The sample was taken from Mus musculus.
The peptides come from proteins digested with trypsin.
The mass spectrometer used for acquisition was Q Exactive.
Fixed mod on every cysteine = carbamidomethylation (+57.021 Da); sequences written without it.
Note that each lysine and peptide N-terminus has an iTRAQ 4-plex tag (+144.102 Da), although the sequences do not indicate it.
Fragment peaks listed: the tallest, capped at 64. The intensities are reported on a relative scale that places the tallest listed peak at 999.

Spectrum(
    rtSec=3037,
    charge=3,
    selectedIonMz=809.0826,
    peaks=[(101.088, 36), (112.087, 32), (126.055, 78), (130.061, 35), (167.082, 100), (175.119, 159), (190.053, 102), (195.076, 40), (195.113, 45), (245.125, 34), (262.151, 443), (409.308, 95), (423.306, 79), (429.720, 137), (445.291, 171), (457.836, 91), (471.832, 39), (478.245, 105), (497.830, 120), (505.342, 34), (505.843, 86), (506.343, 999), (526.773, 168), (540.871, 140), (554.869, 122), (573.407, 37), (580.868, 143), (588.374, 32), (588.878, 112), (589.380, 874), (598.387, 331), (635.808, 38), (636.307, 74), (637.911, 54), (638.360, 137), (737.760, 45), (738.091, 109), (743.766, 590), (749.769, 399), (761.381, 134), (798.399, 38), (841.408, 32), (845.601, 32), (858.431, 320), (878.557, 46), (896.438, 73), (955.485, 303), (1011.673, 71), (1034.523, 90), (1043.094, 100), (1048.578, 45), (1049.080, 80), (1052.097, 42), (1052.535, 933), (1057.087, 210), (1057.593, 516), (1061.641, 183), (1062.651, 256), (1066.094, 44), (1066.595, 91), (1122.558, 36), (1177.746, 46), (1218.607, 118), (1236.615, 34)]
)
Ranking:
1) KRKPS[Phospho]PS[Phospho]PPPPTATESR (prob. 99%)
Mods: phosphorylation on S5 and phosphorylation on S7
Molecular formula: C91[13C]9H171N28[15N]3O34P2
Calculated mass: 2424.2293 Da
Mass error: -1.4 ppm
Matched intensity: 43%
Cleavages seen: 9 of 16
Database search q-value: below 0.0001
From protein: SWI/SNF complex subunit SMARCC1 (Smarcc1, P97496)
Location: 323-339
Taxon: Mus musculus
Neutral mass: 2424.226 Da
Fragment assignments: 175.119 is y(1) | 262.151 is y(2) | 761.381 is y(7) | 858.431 is y(8) | 429.720 is y(8)++ | 955.485 is y(9) | 478.245 is y(9)++ | 1052.535 is y(10) | 526.773 is y(10)++ | 573.407 is b(2) | 845.601 is b(3) | 423.306 is b(3)++ | 471.832 is b(4)++ | 245.125 is y(2)-NH3 | 841.408 is y(8)-NH3 | 1034.523 is y(10)-H2O | 1218.607 is y(12)-H3PO4 | 1011.673 is b(5)-H3PO4 | 506.343 is b(5)-H3PO4++ | 554.869 is b(6)-H3PO4++ | 195.113 is int(PP) | 112.087 is immonium R-NH3